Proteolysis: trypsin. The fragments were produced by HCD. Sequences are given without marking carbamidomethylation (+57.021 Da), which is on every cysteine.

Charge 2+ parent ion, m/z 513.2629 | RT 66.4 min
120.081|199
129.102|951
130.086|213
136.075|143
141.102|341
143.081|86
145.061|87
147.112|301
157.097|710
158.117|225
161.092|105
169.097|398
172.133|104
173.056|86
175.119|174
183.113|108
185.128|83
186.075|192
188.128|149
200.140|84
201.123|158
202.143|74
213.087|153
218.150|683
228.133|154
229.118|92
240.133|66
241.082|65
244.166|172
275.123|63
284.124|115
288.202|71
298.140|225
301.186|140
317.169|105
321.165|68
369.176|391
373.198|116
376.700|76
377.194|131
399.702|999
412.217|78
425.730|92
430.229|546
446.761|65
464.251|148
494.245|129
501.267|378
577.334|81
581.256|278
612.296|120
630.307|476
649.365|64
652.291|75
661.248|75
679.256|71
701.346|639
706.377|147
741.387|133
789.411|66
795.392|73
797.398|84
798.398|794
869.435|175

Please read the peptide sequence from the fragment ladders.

Precursor (2+) at m/z 513.2629: neutral mass 1024.511 Da.

y series, reading in from the C-terminus, initial value water plus a proton (19.018):
y1 147.112: +128.094 = K
y2 218.150: +71.038 = A
y4 430.229: +212.079 = maybe D + P; order not shown
y5 501.267: +71.038 = A
y6 630.307: +129.040 = E
y7 701.346: +71.039 = A
y8 798.398: +97.052 = P
y9 869.435: +71.037 = A
Between the last y ion and the whole peptide (MH+): 156.08 = maybe R, or G + V; order not shown

b series | from N-terminus | start H+ (1.007):
b? 157.097: +156.090 = maybe R, or G + V; order not shown
b? 228.133: +71.036 = A

From these steps alone: [156.090 Da]APAEA[212.079 Da]AK.

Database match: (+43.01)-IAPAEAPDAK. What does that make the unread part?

Gap 156.090 -> (+43.01)-I (156.090)
Gap 212.079 -> PD (212.080)
Its calculated mass is 1024.519 Da, and the precursor gives 1024.511.

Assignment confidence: 99%
Fragment ions: a1 129.102, y1-17 130.086, int AP-28 141.102, y1 147.112, b1 157.097, int AP 169.097, a2 200.140, y2-17 201.123, int PD 213.087, y2 218.150, b2 228.133, int APA 240.133, int APD 284.124, int PAE 298.140, int APAE 369.176, y8(2+) 399.702, y4-18 412.217, y4 430.229, y5 501.267, int PAEAPD 581.256, y6-18 612.296, y6 630.307, y7 701.346, y8 798.398, y9 869.435